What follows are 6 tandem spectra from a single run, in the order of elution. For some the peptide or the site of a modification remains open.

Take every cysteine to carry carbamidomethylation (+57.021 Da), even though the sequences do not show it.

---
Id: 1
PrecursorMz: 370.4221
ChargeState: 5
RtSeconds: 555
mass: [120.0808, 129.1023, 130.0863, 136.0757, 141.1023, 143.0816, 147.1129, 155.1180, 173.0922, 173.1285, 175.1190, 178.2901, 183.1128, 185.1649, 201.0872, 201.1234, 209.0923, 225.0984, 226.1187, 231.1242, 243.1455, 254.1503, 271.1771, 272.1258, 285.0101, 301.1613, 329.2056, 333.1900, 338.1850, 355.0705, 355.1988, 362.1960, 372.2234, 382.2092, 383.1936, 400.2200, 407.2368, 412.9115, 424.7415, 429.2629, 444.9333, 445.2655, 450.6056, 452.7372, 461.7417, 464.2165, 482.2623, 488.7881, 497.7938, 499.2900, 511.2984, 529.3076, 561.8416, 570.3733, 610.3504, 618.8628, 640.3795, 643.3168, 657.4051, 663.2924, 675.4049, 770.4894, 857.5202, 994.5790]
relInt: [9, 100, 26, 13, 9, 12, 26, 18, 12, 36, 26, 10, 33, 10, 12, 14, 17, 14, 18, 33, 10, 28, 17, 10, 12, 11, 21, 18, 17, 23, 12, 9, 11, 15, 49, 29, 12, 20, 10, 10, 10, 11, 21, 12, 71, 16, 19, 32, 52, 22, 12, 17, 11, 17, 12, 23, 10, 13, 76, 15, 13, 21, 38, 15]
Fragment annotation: 129.10 = y1-H2O+, 130.09 = y1-NH3+, 143.08 = int(AA), 147.11 = y1+, 173.09 = int(AE-CO), 173.13 = int(SL-CO), 183.11 = b2-NH3+, 201.09 = int(AE), 201.12 = int(SL), 225.10 = int(HS), 243.15 = int(NK), 254.15 = b3-NH3+, 271.18 = b3+, 272.13 = int(AAE), 301.16 = int(SGR), 329.21 = y6++, 338.19 = int(HSL), 355.20 = b7-NH3++, 372.22 = a4+, 382.21 = b4-H2O+, 383.19 = b4-NH3+, 400.22 = b4+, 412.91 = y11+++, 429.26 = y8++, 450.61 = y12+++, 482.26 = b5-NH3+, 488.79 = y9-H2O++, 497.79 = y9++, 499.29 = b5+, 561.84 = y10++, 570.37 = y5+, 610.35 = y11-NH3++, 618.86 = y11++, 640.38 = y6-NH3+, 657.41 = y6+, 675.40 = y12++, 770.49 = y7+, 857.52 = y8+, 994.58 = y9+
Plausible peptides: {"KAAEVLNKHSLSGRPLK": "firm"}
Modifications: none
Chemical formula: C81H142N26O23
Mass error: +0.0 ppm
From protein: Heterogeneous nuclear ribonucleoprotein M (Hnrnpm, Q9D0E1)

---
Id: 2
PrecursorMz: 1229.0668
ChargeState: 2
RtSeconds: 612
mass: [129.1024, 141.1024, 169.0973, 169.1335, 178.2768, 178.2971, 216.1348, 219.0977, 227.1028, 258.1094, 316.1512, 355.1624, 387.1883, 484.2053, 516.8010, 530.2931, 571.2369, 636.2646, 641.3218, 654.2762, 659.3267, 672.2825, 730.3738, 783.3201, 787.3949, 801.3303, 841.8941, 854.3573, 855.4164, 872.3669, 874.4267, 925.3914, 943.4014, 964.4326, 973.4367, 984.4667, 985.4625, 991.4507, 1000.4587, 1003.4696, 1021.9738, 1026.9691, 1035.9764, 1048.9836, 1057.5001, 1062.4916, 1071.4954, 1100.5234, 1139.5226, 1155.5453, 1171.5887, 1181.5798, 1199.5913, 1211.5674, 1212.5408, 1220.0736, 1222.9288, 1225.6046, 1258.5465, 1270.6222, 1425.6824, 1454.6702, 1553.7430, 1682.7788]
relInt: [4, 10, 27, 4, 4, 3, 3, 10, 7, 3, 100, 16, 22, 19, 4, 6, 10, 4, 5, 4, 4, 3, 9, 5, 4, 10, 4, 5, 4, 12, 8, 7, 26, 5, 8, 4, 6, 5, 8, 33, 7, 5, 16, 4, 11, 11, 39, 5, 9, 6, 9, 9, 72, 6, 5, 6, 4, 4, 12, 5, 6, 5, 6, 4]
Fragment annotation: 141.10 = int(AP-CO), 169.10 = int(AP), 216.13 = b2+, 219.10 = y2+, 227.10 = int(EP), 258.11 = int(EQ), 316.15 = y3+, 355.16 = int(PEQ), 387.19 = y4+, 484.21 = int(PEQE), 530.29 = b5+, 571.24 = int(PEQES), 641.32 = b6-H2O+, 672.28 = int(PEQEST), 730.37 = b7+, 787.39 = b8+, 841.89 = b16++, 874.43 = b9+, 985.46 = b10-H2O+, 991.45 = b19-H2O++, 1000.46 = b19++, 1003.47 = b10+, 1026.97 = b20-H2O++, 1035.98 = b20++, 1062.49 = b21-H2O++, 1071.50 = b21++, 1100.52 = b11+, 1155.55 = b23++, 1171.59 = a12+, 1181.58 = b12-H2O+, 1199.59 = b12+, 1258.55 = y12+, 1425.68 = b14+, 1454.67 = y14+, 1553.74 = b15+, 1682.78 = b16+
Plausible peptides: {"SKEGKEAGSEPVPEQESTEAAPAE": "firm"}
Modifications: none
Chemical formula: C101H161N27O44
Mass error: -0.0 ppm
From protein: Pre-mRNA 3'-end-processing factor FIP1 (Fip1l1, Q9D824)

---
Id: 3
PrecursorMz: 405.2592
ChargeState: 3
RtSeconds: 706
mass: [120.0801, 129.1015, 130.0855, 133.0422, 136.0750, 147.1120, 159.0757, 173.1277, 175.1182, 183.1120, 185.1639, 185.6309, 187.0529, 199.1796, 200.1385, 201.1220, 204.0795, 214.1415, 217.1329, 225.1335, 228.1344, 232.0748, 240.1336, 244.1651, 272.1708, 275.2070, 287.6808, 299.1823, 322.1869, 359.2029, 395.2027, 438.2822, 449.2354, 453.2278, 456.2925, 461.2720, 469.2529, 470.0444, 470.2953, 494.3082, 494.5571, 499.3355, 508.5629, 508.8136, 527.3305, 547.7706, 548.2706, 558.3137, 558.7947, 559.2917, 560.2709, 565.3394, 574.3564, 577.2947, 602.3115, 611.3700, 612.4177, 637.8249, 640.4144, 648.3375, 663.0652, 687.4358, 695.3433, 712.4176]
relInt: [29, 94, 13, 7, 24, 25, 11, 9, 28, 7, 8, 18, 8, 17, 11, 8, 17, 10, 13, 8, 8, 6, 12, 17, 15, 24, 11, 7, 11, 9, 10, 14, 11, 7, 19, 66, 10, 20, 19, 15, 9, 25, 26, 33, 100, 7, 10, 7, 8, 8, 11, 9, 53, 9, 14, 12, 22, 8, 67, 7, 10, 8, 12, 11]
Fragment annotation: 129.10 = y1-H2O+, 130.09 = y1-NH3+, 147.11 = y1+, 275.21 = y2+, 287.68 = y5++, 438.28 = b4-H2O+, 456.29 = b4+, 461.27 = y4+, 499.34 = a5+, 527.33 = b5+, 574.36 = y5+, 612.42 = a6+, 640.41 = b6+, 687.44 = y6+
Plausible peptides: {"RLVSALLGEKK": "firm"}
Modifications: none
Chemical formula: C54H100N16O15
Mass error: +0.3 ppm

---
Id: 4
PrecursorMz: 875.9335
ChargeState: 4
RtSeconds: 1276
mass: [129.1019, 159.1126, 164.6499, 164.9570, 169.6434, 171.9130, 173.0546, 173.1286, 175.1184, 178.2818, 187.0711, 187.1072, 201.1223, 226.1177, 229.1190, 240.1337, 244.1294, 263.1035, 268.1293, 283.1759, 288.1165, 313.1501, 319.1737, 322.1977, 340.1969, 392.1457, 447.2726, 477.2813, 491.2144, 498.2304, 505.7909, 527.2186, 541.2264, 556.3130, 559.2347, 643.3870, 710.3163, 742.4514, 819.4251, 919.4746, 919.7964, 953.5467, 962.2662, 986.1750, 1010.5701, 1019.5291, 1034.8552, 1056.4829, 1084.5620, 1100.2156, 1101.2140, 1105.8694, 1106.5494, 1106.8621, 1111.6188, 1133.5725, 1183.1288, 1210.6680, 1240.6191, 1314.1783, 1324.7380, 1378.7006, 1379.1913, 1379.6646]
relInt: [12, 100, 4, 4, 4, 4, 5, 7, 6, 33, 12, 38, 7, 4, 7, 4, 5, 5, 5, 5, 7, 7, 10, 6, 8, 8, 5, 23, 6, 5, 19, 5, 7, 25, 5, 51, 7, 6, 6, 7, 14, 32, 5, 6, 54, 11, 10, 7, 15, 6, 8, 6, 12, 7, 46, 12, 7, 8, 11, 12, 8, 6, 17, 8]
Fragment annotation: 159.11 = a2+, 173.05 = int(GD), 173.13 = int(TV-CO), 175.12 = y1+, 187.07 = int(GE), 187.11 = b2+, 201.12 = int(TV), 226.12 = b3-H2O+, 229.12 = int(VE), 244.13 = b3+, 263.10 = int(FD), 288.12 = int(GET), 313.15 = int(TGPG), 319.17 = y3+, 322.20 = y6++, 392.15 = int(EFD), 447.27 = y4+, 477.28 = y10++, 491.21 = int(VEFD), 505.79 = y11++, 527.22 = b6-H2O+, 556.31 = y12++, 643.39 = y6+, 742.45 = y7+, 919.47 = y28+++, 953.55 = y10+, 986.18 = y30+++, 1010.57 = y11+, 1019.53 = y22++, 1111.62 = y12+, 1133.57 = y24++, 1183.13 = y25++, 1210.67 = y13+, 1240.62 = y26++, 1314.18 = y27++, 1324.74 = y14+, 1378.70 = y28++, 1379.19 = y28++ 13C
Plausible peptides: {"SVGDGETVEFDVVEGEKGAEAANVTGPGGVPVKGSR": "firm"}
Modifications: none
Chemical formula: C148H238N42O56
Mass error: -0.5 ppm
From protein: Y box protein 2 (Ybx2, B2RUF0)

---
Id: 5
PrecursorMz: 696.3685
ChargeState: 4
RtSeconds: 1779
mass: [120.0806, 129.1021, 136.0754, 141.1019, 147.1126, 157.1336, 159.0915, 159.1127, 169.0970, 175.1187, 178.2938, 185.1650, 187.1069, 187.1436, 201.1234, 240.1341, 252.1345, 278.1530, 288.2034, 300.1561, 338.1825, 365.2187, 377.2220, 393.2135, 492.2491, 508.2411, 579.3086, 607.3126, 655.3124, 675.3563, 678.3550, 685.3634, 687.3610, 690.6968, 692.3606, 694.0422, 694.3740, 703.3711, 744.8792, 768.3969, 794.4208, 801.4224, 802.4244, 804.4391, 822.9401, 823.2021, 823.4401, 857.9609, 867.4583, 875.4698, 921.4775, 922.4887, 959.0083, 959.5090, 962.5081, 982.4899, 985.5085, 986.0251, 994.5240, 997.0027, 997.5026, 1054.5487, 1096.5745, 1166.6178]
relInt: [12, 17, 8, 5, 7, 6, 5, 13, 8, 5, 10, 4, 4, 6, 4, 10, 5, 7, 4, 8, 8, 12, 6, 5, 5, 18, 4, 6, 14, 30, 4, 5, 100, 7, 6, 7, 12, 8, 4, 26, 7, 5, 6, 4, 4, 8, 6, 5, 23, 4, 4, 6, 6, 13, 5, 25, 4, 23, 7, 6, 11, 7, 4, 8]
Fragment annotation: 120.08 = imm. F, 159.09 = imm. W, 175.12 = y1+, 187.14 = a2+, 338.18 = y5++, 675.36 = y5+, 703.37 = b18+++, 801.42 = b13++, 857.96 = b14++, 986.03 = b17++, 1054.55 = b18++
Plausible peptides: {"TIRGFEALIEREWLQAGHPFQQR": "tentative"}

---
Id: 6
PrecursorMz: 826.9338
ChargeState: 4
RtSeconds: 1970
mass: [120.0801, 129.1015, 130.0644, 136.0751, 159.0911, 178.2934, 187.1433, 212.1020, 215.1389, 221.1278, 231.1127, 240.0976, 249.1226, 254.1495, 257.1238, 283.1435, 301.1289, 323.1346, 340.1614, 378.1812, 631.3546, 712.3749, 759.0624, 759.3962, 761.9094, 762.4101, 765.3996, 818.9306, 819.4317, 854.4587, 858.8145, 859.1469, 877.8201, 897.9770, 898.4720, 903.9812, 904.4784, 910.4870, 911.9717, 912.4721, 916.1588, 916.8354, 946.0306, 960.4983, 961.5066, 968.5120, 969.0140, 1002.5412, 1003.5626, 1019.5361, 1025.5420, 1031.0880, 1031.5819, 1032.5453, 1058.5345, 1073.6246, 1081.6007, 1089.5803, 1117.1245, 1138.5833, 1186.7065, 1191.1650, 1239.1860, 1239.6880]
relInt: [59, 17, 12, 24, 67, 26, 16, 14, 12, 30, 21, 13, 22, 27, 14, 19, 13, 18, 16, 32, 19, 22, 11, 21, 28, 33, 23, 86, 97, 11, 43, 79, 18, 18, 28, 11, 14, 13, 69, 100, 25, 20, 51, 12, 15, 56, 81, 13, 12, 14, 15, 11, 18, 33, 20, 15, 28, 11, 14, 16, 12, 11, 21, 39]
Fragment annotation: 120.08 = imm. F, 136.08 = imm. Y, 221.13 = a2+, 231.11 = b2-H2O+, 249.12 = b2+, 378.18 = b3-H2O+, 858.81 = y24+++, 859.15 = y24+++ 13C, 877.82 = y25+++, 916.16 = y26+++, 946.03 = y17++, 1019.54 = y28+++, 1031.09 = y19++, 1031.58 = y19++ 13C, 1073.62 = y10+, 1081.60 = y20++, 1117.12 = y21++, 1186.71 = y11+, 1239.19 = y23++, 1239.69 = y23++ 13C
Plausible peptides: {"FTFYDGPPFATGLPHYGHILAGTIKDIVTR": "good"}
Modifications: none
Chemical formula: C157H230N38O41
Mass error: -0.6 ppm
From protein: Isoleucine--tRNA ligase, cytoplasmic (Iars1, Q8BU30)

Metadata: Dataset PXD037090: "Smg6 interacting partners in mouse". The biological material was derived from Mus musculus. The study asks how the NMD endonuclease SMG6 acts in male germ cells and whether it links to the chromatoid body and the piRNA pathway. Testis lysates from adult mice were immunoprecipitated with anti-SMG6, anti-SMG7 or rabbit IgG control, and the bound proteins were identified by mass spectrometry. Experimental condition: material: chromatoid body from testis; genotype: control (Smg6 floxed, Ngn3-Cre negative); extract: DDX4 immunoprecipitation (chromatoid body isolation). The digest was prepared with trypsin. Acquired on LTQ Orbitrap Elite with HCD.